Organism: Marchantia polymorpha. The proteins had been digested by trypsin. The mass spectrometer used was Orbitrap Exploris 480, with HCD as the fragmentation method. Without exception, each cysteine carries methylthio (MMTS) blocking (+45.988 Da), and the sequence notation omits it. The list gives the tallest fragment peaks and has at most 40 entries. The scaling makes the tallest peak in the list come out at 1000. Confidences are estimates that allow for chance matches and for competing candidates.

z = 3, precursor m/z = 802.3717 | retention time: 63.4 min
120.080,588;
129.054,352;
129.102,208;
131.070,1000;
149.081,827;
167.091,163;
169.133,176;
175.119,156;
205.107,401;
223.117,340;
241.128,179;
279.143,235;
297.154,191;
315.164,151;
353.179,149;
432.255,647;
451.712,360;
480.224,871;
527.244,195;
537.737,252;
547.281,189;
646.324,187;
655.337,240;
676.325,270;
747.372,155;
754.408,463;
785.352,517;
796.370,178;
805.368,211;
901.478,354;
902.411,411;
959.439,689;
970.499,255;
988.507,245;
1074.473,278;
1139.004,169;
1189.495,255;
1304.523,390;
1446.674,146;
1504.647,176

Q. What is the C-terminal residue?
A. Glutamate [E].

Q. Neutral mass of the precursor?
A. Subtract 1.00728 from the m/z and multiply the result by 3: 2404.093 Da.

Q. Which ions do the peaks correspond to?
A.
432.26	y3+
547.28	y4+
676.33	y5+
805.37	y6+
902.41	y7+
451.71	y7++
959.44	y8+
480.22	y8++
1074.47	y9+
537.74	y9++
1189.50	y10+
1304.52	y11+
1504.65	y13+
1139.00	y20++
655.34	b6+
754.41	b7+
901.48	b8+
988.51	b9+
1446.67	b13+
970.50	b9-H2O+
796.37	prec-H2O+++
297.15	internal VNT-H2O
315.16	internal VNT
527.24	internal PVNTD
120.08	immonium F

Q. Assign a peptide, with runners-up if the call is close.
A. KPVNTDVFSLDDDGPEEDKRE - high, 99%

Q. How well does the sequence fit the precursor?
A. Theoretical m/z = 802.3750, thus error = -4.1 ppm.

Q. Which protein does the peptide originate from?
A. GOST seven transmembrane domain-containing protein (AXG93_702s1270, A0A176WA64), residues 508 to 528.

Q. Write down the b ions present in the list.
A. b6, b7, b8, b9 and b13.

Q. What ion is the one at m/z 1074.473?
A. Ion y9+ is the peak at m/z 1074.473: the last 9 residues (DGPEEDKRE), charge 1+.